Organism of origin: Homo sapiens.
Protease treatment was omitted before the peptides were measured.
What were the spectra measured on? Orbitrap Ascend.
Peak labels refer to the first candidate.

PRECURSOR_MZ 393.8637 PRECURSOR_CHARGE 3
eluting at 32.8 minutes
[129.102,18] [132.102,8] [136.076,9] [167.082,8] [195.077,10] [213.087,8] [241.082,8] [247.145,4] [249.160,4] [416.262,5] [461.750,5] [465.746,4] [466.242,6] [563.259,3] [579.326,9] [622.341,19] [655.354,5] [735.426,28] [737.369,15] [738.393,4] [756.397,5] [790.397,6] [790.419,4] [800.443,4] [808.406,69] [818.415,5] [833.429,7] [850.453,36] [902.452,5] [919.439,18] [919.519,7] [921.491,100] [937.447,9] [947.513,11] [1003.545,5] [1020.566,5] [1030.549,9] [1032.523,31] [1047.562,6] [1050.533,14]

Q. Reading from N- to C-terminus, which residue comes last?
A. Residue: leucine or isoleucine (L/I).

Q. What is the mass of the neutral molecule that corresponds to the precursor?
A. From (m/z − 1.00728) × 3 we get 1178.569 Da.

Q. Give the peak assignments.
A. 132.102 y1, 136.076 Imm-Y, 241.082 b2-H2O, 416.262 y3, 563.259 internal DRYQ, 579.326 y4, 735.426 y5, 833.429 y6-NH3, 850.453 y6, 921.491 y7, 1032.523 y8-H2O, 1050.533 y8

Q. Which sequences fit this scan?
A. EEADRYQRL
How sure: firm

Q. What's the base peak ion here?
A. Peak m/z 921.491 -> y7: the last 7 residues (ADRYQRL), charge 1+.

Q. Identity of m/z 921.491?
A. Assignment for m/z 921.491: y7, i.e. the last 7 residues (ADRYQRL), charge 1+.

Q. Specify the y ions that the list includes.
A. y1, y3, y4, y5, y6, y7 and y8.

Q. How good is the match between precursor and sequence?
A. From the calculated m/z, 393.8633, an error of +1.1 ppm follows.